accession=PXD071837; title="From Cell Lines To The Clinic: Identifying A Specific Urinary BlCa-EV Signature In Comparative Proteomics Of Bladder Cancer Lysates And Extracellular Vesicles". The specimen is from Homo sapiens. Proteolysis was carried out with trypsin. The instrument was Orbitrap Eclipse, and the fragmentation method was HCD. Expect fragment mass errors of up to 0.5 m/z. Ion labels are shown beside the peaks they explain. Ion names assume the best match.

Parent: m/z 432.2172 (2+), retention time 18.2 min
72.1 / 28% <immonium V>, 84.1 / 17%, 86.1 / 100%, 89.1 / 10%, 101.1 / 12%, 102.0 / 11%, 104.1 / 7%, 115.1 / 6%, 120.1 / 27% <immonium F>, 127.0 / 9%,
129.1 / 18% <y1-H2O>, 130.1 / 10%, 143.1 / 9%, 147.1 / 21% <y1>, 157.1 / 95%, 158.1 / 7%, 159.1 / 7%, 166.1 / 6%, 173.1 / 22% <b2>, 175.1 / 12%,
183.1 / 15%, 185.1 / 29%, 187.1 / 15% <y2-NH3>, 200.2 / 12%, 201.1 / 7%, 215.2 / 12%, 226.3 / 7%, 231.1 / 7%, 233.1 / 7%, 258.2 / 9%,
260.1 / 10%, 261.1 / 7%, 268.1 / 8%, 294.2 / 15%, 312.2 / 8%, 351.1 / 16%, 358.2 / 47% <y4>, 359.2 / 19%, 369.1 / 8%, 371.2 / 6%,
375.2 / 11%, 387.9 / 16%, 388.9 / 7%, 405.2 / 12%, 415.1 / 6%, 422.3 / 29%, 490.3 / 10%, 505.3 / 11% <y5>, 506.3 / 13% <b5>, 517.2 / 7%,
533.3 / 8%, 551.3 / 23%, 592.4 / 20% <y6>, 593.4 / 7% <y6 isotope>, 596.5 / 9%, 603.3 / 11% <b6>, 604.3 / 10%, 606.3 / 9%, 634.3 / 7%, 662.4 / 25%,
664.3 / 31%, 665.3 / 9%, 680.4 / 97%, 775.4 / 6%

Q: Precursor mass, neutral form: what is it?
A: Neutral mass: 862.420 Da; formula: (m/z − 1.00728) × 2.

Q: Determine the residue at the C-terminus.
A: Lysine, symbol K.

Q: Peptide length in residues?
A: Peptide length = 9 residues.

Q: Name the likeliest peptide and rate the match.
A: GDVSFPGGK
Confidence: 99%

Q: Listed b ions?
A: b2, b5 and b6.